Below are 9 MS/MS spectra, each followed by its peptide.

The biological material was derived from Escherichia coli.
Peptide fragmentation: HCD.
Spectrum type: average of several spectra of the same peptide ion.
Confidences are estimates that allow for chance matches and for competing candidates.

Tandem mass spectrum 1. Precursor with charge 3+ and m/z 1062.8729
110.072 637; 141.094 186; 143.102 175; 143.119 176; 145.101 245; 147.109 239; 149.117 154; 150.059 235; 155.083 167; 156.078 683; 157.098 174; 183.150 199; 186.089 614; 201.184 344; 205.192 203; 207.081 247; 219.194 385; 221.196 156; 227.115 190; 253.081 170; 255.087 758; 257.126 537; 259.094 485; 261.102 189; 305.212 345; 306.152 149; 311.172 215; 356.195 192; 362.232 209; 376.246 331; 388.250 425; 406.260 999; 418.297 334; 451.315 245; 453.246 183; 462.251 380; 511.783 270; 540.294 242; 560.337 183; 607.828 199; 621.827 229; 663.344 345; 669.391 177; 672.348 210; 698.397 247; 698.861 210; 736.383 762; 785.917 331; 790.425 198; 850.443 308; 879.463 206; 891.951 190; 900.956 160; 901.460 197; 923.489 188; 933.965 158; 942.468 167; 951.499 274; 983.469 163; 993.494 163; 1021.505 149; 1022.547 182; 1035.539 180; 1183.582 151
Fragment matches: {"150.059": "y1 +M", "207.081": "y2 +G", "306.152": "y3 +V", "406.260": "b1 +[iTRAQ8plex]-T", "560.337": "b3 +PG", "923.489": "b6 +HPE", "462.251": "b6 2+", "1022.547": "b7 +V", "511.783": "b7 2+", "540.294": "b8 2+ +G", "621.827": "b9 2+ +Y", "672.348": "b10 2+ +T", "736.383": "b12 2+ +AG", "785.917": "b13 2+ +V", "850.443": "b14 2+ +E", "900.956": "b15 2+ +T", "951.499": "b16 2+ +T", "453.246": "b6-H2O 2+", "663.344": "b10-H2O 2+", "698.861": "b11-H2O 2+", "891.951": "b15-H2O 2+", "942.468": "b16-H2O 2+", "1021.505": "b18-H2O 2+", "155.083": "int(PG)", "157.098": "int(VG)", "186.089": "int(GQ)", "257.126": "int(ANA)", "356.195": "int(LGQG)", "110.072": "H immonium", "305.212": "cleaved tag", "901.460": "b15 2+ iso1"}
Hits: {"[iTRAQ8plex]-TPGHPEVGYTAGVETTTGPLGQGIANAVGM": 0.99}
Modifications: an iTRAQ 8-plex tag on the N-terminus

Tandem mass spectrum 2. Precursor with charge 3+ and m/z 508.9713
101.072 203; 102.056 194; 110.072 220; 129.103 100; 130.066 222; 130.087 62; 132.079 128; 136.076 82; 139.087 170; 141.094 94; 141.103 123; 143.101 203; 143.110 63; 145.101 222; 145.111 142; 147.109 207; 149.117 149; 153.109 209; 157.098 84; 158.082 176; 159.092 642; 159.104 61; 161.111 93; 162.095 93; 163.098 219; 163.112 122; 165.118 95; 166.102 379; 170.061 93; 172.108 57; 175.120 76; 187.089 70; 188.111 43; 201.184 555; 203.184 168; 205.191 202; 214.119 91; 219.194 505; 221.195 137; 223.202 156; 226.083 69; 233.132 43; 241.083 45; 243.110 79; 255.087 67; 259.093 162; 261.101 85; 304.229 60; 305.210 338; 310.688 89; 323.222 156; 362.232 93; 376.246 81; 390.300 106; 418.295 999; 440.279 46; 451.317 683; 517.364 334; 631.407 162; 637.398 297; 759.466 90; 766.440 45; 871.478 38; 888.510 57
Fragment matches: {"451.317": "y1 +K[iTRAQ8plex]", "637.398": "y2 +W", "766.440": "y3 +E", "418.295": "b1 +[iTRAQ8plex]-L", "517.364": "b2 +V", "631.407": "b3 +N", "759.466": "b4 +Q", "888.510": "b5 +E", "310.688": "y2-NH3 2+", "871.478": "b5-NH3", "390.300": "a1", "101.072": "Q immonium", "102.056": "E immonium", "159.092": "W immonium", "305.210": "cleaved tag"}
Hits: {"[iTRAQ8plex]-LVNQEWK[iTRAQ8plex]": 0.99}
Modifications: an iTRAQ 8-plex tag on the N-terminus and an iTRAQ 8-plex tag on K7

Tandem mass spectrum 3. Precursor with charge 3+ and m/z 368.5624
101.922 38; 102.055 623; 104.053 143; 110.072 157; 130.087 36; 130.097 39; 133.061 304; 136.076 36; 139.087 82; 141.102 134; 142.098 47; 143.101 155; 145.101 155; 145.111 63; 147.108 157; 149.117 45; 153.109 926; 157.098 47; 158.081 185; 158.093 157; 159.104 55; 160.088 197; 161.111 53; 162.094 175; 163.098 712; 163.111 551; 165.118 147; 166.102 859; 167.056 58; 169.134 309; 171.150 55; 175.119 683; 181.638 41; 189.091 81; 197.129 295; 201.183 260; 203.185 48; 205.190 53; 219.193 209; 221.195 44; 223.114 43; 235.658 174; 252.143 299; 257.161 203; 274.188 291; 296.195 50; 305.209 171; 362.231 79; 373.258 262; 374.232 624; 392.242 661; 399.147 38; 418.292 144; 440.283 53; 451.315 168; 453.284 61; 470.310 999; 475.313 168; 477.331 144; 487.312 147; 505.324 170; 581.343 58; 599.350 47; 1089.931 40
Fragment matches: {"175.119": "y1 +R", "274.188": "y2 +V", "373.258": "y3 +V", "470.310": "y4 +P", "235.658": "y4 2+", "599.350": "y5 +E", "392.242": "b1 +[iTRAQ8plex]-S", "505.324": "b2 +L", "158.093": "y1-NH3", "257.161": "y2-NH3", "453.284": "y4-NH3", "581.343": "y5-H2O", "487.312": "b2-H2O", "477.331": "a2", "296.195": "int(PVV)", "102.055": "E immonium", "305.209": "cleaved tag"}
Hits: {"[iTRAQ8plex]-SLEPVVR": 0.99}
Modifications: an iTRAQ 8-plex tag on the N-terminus

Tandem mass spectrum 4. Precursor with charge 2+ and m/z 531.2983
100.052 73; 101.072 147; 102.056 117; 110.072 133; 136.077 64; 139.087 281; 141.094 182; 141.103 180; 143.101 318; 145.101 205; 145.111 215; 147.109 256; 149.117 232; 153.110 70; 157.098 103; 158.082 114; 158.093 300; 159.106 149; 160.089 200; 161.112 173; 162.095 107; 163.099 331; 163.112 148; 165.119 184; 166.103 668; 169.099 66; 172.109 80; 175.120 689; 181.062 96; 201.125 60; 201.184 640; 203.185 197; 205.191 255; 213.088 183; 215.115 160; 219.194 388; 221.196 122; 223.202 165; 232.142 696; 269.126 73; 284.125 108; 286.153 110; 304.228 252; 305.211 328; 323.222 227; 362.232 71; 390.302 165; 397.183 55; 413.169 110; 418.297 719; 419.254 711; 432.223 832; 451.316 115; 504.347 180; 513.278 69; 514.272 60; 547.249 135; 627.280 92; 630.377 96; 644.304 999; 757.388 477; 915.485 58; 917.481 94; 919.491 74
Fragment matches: {"175.120": "y1 +R", "232.142": "y2 +G", "432.223": "y4 +AE", "547.249": "y5 +D", "644.304": "y6 +P", "418.297": "b1 +[iTRAQ8plex]-L", "630.377": "b3 +PD", "158.093": "y1-NH3", "215.115": "y2-NH3", "627.280": "y6-NH3", "390.302": "a1", "284.125": "int(PDA)", "413.169": "int(PDAE)", "102.056": "E immonium", "305.211": "cleaved tag"}
Hits: {"[iTRAQ8plex]-LPDAEGR": 0.99}
Modifications: an iTRAQ 8-plex tag on the N-terminus

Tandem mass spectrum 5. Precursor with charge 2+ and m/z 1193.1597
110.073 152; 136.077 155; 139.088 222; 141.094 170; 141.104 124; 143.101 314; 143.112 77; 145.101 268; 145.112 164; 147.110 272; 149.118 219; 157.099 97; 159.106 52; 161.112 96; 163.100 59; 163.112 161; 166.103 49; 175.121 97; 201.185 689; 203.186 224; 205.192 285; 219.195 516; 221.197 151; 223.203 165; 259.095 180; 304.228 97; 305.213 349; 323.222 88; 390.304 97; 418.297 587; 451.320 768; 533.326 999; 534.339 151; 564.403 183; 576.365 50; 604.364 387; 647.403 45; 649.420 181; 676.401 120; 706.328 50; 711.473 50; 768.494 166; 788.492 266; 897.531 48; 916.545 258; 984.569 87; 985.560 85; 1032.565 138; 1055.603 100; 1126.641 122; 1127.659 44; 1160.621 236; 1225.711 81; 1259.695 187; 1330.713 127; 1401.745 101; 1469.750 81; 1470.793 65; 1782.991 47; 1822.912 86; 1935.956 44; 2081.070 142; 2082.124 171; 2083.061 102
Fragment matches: {"451.320": "y1 +K[iTRAQ8plex]", "564.403": "y2 +L", "711.473": "y3 +F", "768.494": "y4 +G", "897.531": "y5 +E", "984.569": "y6 +S", "1055.603": "y7 +A", "1126.641": "y8 +A", "1225.711": "y9 +V", "418.297": "b1 +[iTRAQ8plex]-L", "533.326": "b2 +D", "604.364": "b3 +A", "788.492": "b5 +AL", "916.545": "b6 +Q", "1160.621": "b8 +DE", "1259.695": "b9 +V", "1330.713": "b10 +A", "1401.745": "b11 +A", "1470.793": "b12-H2O", "390.304": "a1", "576.365": "a3", "305.213": "cleaved tag", "534.339": "b2 iso1", "985.560": "y6 iso1", "1127.659": "y8 iso1"}
Hits: {"[iTRAQ8plex]-LDAALQDEVAASEGFLK[iTRAQ8plex]": 0.99}
Modifications: an iTRAQ 8-plex tag on the N-terminus and an iTRAQ 8-plex tag on K17

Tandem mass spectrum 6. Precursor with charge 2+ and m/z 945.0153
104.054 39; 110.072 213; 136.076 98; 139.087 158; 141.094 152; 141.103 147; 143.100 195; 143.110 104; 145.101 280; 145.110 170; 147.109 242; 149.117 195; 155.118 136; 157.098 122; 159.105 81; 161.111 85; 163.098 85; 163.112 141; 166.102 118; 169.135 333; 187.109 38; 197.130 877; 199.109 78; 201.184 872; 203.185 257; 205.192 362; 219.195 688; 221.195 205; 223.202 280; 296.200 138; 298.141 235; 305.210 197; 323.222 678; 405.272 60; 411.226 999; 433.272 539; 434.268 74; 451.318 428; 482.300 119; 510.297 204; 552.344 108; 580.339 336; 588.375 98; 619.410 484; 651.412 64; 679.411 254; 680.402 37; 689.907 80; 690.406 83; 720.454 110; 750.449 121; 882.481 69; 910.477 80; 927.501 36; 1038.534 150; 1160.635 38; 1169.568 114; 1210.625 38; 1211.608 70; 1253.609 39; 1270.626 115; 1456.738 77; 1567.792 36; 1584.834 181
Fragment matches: {"451.318": "y1 +K[iTRAQ8plex]", "619.410": "y3 +PA", "720.454": "y4 +T", "1210.625": "y8", "433.272": "b1 +[iTRAQ8plex]-Q", "580.339": "b2 +F", "679.411": "b3 +V", "750.449": "b4 +A", "910.477": "b5 +C[Carbamidomethyl]", "1038.534": "b6 +Q", "1169.568": "b7 +M", "1270.626": "b8 +T", "1253.609": "b8-NH3", "405.272": "a1", "552.344": "a2", "651.412": "a3", "882.481": "a5", "104.054": "M immonium", "305.210": "cleaved tag", "434.268": "b1 iso1"}
Hits: {"[iTRAQ8plex]-QFVAC[Carbamidomethyl]QMTPAK[iTRAQ8plex]": 0.99}
Modifications: an iTRAQ 8-plex tag on the N-terminus, carbamidomethylation on C5 and an iTRAQ 8-plex tag on K11

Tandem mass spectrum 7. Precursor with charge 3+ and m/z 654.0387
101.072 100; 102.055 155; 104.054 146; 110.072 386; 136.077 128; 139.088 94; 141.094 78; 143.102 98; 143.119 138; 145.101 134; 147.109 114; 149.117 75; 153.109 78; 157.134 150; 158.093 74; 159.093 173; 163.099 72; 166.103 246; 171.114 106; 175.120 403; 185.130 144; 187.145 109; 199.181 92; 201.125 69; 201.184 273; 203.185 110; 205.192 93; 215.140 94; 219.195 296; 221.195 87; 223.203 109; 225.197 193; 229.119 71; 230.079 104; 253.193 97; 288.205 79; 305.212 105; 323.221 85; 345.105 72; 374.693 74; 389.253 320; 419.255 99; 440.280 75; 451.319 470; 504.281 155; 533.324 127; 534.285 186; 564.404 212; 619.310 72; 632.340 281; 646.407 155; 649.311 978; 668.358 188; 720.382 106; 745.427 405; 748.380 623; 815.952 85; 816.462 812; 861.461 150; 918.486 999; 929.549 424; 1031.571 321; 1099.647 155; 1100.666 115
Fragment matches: {"175.120": "y1 +R", "288.205": "y2 +L", "389.253": "y3 +T", "504.281": "y4 +D", "632.340": "y5 +Q", "745.427": "y6 +L", "816.462": "y7 +A", "929.549": "y8 +I", "1099.647": "y10 +GI", "419.255": "b1 +[iTRAQ8plex]-N", "534.285": "b2 +D", "649.311": "b3 +D", "748.380": "b4 +V", "861.461": "b5 +L", "918.486": "b6 +G", "1031.571": "b7 +I", "158.093": "y1-NH3", "720.382": "a4", "143.119": "int(LG-CO)", "157.134": "int(IA-CO)", "171.114": "int(LG)", "185.130": "int(IA)", "187.145": "int(TL-CO)", "215.140": "int(TL)", "101.072": "Q immonium", "305.212": "cleaved tag", "1100.666": "y10 iso1"}
Hits: {"[iTRAQ8plex]-NDDVLGIIALQDTLR": 0.99}
Modifications: an iTRAQ 8-plex tag on the N-terminus

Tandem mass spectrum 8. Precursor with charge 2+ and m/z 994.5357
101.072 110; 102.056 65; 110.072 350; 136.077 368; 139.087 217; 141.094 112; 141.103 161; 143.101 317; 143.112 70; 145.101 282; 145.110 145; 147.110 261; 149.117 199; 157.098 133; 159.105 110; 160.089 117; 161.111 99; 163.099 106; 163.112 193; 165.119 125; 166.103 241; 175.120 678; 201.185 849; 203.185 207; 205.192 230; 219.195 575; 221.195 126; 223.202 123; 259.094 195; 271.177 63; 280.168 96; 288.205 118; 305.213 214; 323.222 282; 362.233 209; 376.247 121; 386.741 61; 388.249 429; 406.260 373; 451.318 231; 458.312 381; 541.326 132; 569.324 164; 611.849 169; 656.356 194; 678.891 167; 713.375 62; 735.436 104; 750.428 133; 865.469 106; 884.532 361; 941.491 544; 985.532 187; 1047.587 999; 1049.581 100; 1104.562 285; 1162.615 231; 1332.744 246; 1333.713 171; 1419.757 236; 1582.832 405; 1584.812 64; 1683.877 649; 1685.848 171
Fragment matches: {"175.120": "y1 +R", "288.205": "y2 +I", "458.312": "y4 +AV", "884.532": "y8", "1047.587": "y9 +Y", "1162.615": "y10 +D", "1332.744": "y12 +GL", "1419.757": "y13 +S", "1582.832": "y14 +Y", "406.260": "b1 +[iTRAQ8plex]-T", "569.324": "b2 +Y", "656.356": "b3 +S", "713.375": "b4 +G", "941.491": "b6 +LD", "1104.562": "b7 +Y", "271.177": "y2-NH3", "541.326": "a2", "985.532": "precursor-H2O 2+", "102.056": "E immonium", "136.077": "Y immonium", "305.213": "cleaved tag"}
Hits: {"[iTRAQ8plex]-TYSGLDYPSLEAVIR": 0.99}
Modifications: an iTRAQ 8-plex tag on the N-terminus

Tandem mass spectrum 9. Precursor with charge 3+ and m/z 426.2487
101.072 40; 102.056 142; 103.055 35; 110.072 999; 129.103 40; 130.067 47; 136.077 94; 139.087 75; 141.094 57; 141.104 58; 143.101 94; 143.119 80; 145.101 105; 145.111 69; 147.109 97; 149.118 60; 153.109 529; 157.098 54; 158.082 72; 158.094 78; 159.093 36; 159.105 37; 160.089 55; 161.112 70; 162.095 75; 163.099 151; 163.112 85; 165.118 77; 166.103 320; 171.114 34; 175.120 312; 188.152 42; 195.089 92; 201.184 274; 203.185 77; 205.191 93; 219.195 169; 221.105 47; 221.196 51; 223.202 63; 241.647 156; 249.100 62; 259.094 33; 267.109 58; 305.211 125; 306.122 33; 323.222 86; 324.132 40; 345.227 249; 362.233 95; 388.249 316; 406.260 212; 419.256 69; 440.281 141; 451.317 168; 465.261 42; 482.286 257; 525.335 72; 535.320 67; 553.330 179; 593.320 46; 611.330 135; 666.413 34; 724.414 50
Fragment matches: {"175.120": "y1 +R", "345.227": "y3 +GI", "482.286": "y4 +H", "241.647": "y4 2+", "611.330": "y5 +E", "724.414": "y6 +L", "406.260": "b1 +[iTRAQ8plex]-T", "553.330": "b2 +F", "666.413": "b3 +L", "158.094": "y1-NH3", "465.261": "y4-NH3", "593.320": "y5-H2O", "535.320": "b2-H2O", "525.335": "a2", "306.122": "int(EHG-H2O)", "324.132": "int(EHG)", "102.056": "E immonium", "110.072": "H immonium", "305.211": "cleaved tag"}
Hits: {"[iTRAQ8plex]-TFLEHGIR": 0.99}
Modifications: an iTRAQ 8-plex tag on the N-terminus